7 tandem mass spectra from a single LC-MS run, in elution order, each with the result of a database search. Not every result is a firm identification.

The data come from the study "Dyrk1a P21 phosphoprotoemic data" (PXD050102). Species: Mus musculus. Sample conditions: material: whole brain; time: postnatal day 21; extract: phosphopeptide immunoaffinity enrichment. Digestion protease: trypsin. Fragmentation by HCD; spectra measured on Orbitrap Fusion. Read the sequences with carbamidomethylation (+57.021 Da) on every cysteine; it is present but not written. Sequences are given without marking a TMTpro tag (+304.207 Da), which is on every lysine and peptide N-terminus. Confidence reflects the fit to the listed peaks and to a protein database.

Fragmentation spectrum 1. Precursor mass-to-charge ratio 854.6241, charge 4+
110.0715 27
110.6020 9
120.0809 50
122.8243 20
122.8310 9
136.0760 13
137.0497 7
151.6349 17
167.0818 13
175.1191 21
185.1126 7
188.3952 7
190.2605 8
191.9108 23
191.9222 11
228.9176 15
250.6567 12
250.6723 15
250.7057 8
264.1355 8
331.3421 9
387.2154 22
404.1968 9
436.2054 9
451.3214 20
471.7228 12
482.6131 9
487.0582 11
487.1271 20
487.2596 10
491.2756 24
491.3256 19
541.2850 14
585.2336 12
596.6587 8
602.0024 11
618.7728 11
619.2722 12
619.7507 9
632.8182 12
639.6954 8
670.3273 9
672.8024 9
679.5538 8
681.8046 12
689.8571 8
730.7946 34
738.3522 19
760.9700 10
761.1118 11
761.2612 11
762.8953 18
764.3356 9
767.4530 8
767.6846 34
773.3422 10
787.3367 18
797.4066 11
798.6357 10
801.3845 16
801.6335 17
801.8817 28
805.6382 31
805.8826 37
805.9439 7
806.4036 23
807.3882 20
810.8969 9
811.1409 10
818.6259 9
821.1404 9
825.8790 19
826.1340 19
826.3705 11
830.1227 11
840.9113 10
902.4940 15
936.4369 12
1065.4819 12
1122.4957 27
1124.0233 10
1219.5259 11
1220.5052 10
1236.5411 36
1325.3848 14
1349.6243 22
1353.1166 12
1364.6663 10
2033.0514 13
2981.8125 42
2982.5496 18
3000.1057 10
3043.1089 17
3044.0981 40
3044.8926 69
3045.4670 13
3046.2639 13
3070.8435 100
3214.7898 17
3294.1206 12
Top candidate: S[+79.9663]RSSS[+79.9663]AESFGLFSCVINGEEHEQTHR
Reliability: very low
Could also be: S[+79.9663]RS[+79.9663]SSAESFGLFSCVINGEEHEQTHR, very low; S[+79.9663]RSS[+79.9663]SAESFGLFSCVINGEEHEQTHR, very low; SRS[+79.9663]SS[+79.9663]AESFGLFSCVINGEEHEQTHR, very low
The site of the modification is ambiguous.
Assigned peaks under the best match:
mz,ion
110.0715,imm. H
120.0809,imm. F
175.1191,y1
404.1968,y6 2+
436.2054,b5-H3PO4 2+
471.7228,b6-H3PO4 2+
541.2850,y4
585.2336,b7 2+
618.7728,y10 2+
619.2722,y10 2+ isotope
619.7507,b8-H2O 2+
670.3273,y5
681.8046,b10-H3PO4 2+
730.7946,b10 2+
738.3522,b11-H3PO4 2+
787.3367,b11 2+
807.3882,y6
936.4369,y7
1065.4819,y8
1122.4957,y9
1124.0233,y19 2+
1236.5411,y10
1349.6243,y11

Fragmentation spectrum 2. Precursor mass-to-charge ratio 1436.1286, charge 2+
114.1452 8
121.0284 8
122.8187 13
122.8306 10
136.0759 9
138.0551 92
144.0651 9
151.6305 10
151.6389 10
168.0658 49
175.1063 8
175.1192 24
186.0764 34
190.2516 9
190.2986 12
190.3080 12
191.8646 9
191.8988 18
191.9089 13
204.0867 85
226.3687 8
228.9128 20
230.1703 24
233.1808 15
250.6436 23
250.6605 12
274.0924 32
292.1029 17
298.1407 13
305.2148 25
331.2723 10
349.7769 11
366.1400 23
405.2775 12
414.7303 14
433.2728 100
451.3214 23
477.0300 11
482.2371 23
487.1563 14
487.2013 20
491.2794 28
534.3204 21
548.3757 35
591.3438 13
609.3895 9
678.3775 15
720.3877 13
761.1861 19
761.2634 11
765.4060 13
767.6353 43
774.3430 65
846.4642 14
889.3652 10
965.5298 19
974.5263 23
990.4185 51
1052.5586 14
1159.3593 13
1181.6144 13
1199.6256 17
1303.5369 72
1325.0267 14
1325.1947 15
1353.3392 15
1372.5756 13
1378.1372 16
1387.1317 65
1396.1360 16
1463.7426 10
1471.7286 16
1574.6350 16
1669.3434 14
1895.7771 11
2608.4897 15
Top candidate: QTGSSLSSFMAS[+79.9663]PTDTDYEYGSR
Reliability: very high
Could also be: none in contention
Calculated mass: 2870.2278 Da | Protein: Transmembrane protein 198 (Tmem198, Q8BG75)
Assigned peaks:
mz,ion
136.0759,imm. Y
175.1192,y1
305.2148,intact tag
405.2775,a1
433.2728,b1
482.2371,y4
534.3204,b2
591.3438,b3
678.3775,b4
765.4060,b5
774.3430,y6
889.3652,y7
965.5298,b7
990.4185,y8
1052.5586,b8
1181.6144,b9-H2O
1199.6256,b9
1303.5369,y11
1372.5756,y12-H3PO4
1387.1317,prec-H3PO4 2+
1574.6350,y14-H3PO4
1895.7771,y17-H3PO4

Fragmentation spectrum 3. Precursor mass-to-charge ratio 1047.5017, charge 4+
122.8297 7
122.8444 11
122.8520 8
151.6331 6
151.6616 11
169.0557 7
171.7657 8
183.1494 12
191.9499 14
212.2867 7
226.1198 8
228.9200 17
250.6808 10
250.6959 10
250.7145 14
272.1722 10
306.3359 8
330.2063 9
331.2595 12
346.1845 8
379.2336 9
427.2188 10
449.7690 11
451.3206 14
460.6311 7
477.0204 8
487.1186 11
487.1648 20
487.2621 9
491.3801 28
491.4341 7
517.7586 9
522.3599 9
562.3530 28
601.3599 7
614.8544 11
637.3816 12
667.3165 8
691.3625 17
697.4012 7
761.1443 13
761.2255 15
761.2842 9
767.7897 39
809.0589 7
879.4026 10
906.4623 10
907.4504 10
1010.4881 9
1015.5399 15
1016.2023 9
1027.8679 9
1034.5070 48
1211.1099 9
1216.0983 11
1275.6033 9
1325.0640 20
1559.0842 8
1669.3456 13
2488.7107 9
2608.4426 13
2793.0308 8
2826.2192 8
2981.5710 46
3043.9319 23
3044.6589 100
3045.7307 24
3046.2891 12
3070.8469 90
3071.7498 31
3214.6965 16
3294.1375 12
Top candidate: QEESQQPLTDLS[+79.9663]PAGVTVLGAFGDSPTPTPDHEEPR
Reliability: very low
Could also be: QEESQQPLTDLSPAGVTVLGAFGDS[+79.9663]PTPTPDHEEPR, very low; QEESQQPLT[+79.9663]DLSPAGVTVLGAFGDSPTPTPDHEEPR, very low
The site of the modification is ambiguous.
Assigned peaks under the best match:
mz,ion
272.1722,y2
667.3165,y5
691.3625,b3
879.4026,y7
906.4623,b5
1034.5070,b6
1275.6033,y11

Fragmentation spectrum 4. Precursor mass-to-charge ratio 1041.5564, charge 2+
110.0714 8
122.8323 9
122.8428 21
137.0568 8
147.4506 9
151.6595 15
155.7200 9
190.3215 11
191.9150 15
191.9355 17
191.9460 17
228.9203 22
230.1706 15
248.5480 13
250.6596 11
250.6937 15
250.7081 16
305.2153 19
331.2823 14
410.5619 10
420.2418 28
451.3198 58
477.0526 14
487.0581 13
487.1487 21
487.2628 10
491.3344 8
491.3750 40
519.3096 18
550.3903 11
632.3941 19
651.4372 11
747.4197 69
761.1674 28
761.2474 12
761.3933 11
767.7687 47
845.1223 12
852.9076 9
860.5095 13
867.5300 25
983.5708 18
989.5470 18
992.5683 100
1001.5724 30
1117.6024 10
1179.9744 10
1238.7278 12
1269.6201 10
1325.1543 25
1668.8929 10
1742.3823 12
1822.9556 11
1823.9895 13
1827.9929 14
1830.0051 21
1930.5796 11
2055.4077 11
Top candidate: DVLDIEQFS[+79.9663]TVK
Reliability: very high
Could also be: none in contention
Calculated mass: 2081.0943 Da
Assigned peaks:
mz,ion
305.2153,intact tag
420.2418,b1
451.3198,y1
519.3096,b2
550.3903,y2
632.3941,b3
651.4372,y3
747.4197,b4
860.5095,b5
867.5300,y5-H3PO4
989.5470,b6
992.5683,prec-H3PO4 2+
1117.6024,b7

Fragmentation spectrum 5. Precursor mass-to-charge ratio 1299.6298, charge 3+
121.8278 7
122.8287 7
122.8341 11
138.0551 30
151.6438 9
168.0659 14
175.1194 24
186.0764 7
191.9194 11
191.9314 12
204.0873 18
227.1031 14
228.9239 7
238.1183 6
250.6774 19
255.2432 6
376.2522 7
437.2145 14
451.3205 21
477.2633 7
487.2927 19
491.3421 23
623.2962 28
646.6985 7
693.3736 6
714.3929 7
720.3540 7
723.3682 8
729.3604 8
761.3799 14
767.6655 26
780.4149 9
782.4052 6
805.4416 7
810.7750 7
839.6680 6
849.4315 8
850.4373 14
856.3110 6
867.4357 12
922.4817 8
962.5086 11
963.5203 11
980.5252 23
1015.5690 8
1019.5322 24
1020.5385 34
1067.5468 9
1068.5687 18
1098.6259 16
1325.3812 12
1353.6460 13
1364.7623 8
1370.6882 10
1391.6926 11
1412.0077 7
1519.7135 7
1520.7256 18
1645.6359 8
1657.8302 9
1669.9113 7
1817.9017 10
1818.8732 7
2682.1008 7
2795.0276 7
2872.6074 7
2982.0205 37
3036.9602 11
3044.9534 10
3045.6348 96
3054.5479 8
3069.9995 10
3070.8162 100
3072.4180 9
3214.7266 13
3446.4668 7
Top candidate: AESTSSISS[+79.9663]TNSLSAATTPTVENEQPSLVWFDR
Reliability: very low
Could also be: AESTSSISSTNS[+79.9663]LSAATTPTVENEQPSLVWFDR, very low; AESTSSISSTNSLSAATT[+79.9663]PTVENEQPSLVWFDR, very low; AESTSSISST[+79.9663]NSLSAATTPTVENEQPSLVWFDR, very low
The site of the modification is ambiguous.
Assigned peaks under the best match:
mz,ion
175.1194,y1
376.2522,b1
437.2145,y3
623.2962,y4
693.3736,b4
780.4149,b5
849.4315,b6-H2O
867.4357,b6
922.4817,y7
962.5086,b7-H2O
963.5203,b7-H2O isotope
980.5252,b7
1019.5322,y8
1067.5468,b8
1519.7135,y12

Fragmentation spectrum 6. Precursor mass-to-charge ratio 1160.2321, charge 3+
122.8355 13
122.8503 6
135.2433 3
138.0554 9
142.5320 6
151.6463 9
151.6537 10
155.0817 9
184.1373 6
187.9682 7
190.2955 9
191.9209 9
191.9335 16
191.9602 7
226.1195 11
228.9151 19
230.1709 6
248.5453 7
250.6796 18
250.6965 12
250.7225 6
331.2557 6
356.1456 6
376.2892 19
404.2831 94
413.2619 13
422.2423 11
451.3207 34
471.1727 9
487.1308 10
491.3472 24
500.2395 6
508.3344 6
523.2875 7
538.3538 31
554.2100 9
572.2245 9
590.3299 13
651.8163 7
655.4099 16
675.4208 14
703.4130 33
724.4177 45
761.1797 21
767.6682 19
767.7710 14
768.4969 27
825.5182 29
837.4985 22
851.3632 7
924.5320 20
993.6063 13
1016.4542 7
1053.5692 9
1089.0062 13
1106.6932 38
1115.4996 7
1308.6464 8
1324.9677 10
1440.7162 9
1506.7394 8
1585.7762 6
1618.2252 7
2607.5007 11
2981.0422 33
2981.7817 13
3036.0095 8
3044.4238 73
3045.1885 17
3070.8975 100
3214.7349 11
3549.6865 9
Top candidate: VPPGIGPAIPEEDTVES[+79.9663]AS[+79.9663]DESLGESK
Reliability: low
Could also be: VPPGIGPAIPEEDT[+79.9663]VESAS[+79.9663]DESLGESK, very low; VPPGIGPAIPEEDT[+79.9663]VES[+79.9663]ASDESLGESK, very low
The site of the modification is ambiguous.
Protein: Diacylglycerol kinase eta (Dgkh, D3YXJ0)
Assigned peaks under the best match:
mz,ion
226.1195,int(GPA)
356.1456,int(PEE)
376.2892,a1
404.2831,b1
422.2423,int(PPGIG)
451.3207,y1
471.1727,int(PEED)
538.3538,y2
572.2245,int(PEEDT)
655.4099,b4
724.4177,y4
768.4969,b5
825.5182,b6
837.4985,y5
924.5320,y6
993.6063,b8
1053.5692,y7
1106.6932,b9

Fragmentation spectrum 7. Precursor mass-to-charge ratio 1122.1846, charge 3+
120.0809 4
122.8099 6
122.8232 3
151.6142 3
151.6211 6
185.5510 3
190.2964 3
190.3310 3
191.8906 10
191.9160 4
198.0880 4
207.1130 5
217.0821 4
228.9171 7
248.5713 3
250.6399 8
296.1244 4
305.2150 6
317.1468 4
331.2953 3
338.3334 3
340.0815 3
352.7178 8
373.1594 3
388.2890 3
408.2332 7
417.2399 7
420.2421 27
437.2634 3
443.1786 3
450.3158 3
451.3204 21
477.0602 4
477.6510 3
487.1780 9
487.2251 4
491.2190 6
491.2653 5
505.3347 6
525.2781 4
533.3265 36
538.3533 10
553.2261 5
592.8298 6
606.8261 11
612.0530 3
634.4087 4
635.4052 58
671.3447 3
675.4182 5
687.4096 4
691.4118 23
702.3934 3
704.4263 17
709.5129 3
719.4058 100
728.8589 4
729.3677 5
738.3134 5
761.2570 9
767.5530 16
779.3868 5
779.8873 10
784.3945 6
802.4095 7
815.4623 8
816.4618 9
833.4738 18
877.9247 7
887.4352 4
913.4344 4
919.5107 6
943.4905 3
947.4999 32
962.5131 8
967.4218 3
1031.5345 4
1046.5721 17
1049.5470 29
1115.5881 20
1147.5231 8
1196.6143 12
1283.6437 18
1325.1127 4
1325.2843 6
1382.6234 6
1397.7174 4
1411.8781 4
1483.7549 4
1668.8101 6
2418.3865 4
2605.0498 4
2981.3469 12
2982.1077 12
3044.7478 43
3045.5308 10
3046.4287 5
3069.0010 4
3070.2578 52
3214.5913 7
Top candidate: DLWPMVS[+79.9663]PEDTQSLSFSEES[+79.9663]PSK
Reliability: very high
Could also be: none in contention
Calculated mass: 3363.5156 Da | Protein: Microtubule-associated protein 1A (Map1a, Q9QYR6)
Assigned peaks:
mz,ion
120.0809,imm. F
217.0821,int(DT)
305.2150,intact tag
317.1468,int(TQS)
352.7178,y4-H3PO4 2+
417.2399,y5-H3PO4 2+
420.2421,b1
443.1786,int(PEDT)
451.3204,y1
505.3347,a2
525.2781,y7-H3PO4 2+
533.3265,b2
538.3533,y2
635.4052,y3
691.4118,a3
704.4263,y4-H3PO4
719.4058,b3
784.3945,y4-H2O
802.4095,y4
816.4618,b4
833.4738,y5-H3PO4
913.4344,y5-H2O
919.5107,a5
947.4999,b5
962.5131,y6-H3PO4
1046.5721,b6
1049.5470,y7-H3PO4
1115.5881,b7-H3PO4
1147.5231,y7
1196.6143,y8-H3PO4
1283.6437,y9-H3PO4
1483.7549,y11-H3PO4